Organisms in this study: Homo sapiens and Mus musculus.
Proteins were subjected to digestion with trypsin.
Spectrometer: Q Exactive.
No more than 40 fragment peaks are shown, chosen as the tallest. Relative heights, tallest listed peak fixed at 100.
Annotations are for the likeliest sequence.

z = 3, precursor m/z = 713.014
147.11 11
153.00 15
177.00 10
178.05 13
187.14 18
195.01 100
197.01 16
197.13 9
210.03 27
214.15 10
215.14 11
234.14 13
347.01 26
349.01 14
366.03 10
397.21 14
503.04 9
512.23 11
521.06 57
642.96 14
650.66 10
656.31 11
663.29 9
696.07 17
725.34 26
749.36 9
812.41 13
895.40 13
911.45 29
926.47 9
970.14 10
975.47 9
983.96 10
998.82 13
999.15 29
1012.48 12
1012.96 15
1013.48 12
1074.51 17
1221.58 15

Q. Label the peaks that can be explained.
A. 147.11: y1, 234.14: y2, 397.21: y3, 512.23: y4, 656.31: y16³⁺, 725.34: y6, 911.45: y8, 983.96: y16²⁺, 1012.48: y17²⁺, 1074.51: y9, 1221.58: y10

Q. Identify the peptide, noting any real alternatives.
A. LGPNDQYKFYSVNVDYSK, secure